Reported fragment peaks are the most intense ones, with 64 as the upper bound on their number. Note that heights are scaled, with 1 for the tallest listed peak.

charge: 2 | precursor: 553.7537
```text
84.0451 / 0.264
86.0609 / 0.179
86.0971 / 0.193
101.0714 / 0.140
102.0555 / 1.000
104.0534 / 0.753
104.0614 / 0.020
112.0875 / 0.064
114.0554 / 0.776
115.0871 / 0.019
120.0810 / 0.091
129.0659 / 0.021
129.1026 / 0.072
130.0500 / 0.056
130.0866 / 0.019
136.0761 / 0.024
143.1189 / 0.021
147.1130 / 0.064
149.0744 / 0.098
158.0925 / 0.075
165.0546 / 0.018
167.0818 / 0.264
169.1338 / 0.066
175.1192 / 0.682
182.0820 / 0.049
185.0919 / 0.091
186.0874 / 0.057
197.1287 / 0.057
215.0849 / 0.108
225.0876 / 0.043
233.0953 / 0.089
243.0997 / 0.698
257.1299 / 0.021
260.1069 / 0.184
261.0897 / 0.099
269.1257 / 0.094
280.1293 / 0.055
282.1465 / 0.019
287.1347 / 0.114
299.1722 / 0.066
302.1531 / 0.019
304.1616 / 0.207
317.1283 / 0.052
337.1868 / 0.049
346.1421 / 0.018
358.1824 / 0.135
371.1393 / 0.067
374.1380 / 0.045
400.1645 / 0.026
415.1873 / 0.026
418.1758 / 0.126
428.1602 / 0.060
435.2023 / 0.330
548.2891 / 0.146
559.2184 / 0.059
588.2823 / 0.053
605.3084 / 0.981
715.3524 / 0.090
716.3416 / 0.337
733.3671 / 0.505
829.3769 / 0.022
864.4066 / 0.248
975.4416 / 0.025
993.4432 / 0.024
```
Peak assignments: 175.12 y1; 304.16 y2; 435.20 y3; 548.29 y4; 605.31 y5; 733.37 y6; 864.41 y7; 993.44 y8; 114.06 b1; 243.10 b2; 374.14 b3; 559.22 b5; 158.09 y1-NH3; 287.13 y2-NH3; 418.18 y3-NH3; 588.28 y5-NH3; 715.35 y6-H2O; 716.34 y6-NH3; 358.18 y6-H2O(2+); 975.44 y8-H2O; 225.09 b2-H2O; 86.06 a1; 346.14 a3; 186.09 int. QG; 233.10 int. EM-CO; 260.11 int. MQ; 261.09 int. EM; 299.17 int. QGL; 302.15 int. GLM; 317.13 int. MQG; 84.05 Imm-E-H2O; 86.10 Imm-L/I; 101.07 Imm-Q; 102.06 Imm-E; 104.05 Imm-M; 112.09 Imm-R-NH3
Peptide: (ac)-AEMQGLMER (prob. 99%)
Mods: acetylation on the N-terminus
Molecular formula: C44H75N13O16S2
Cleavages seen: 8 of 8
Protein's organism: Felis catus
Observed mass: 1105.493 Da
Order not fixed by the main ion series: none

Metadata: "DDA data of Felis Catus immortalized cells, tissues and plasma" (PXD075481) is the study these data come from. Sample: Felis catus. Proteolysis: trypsin. Spectra were recorded on Q Exactive HF using HCD fragmentation.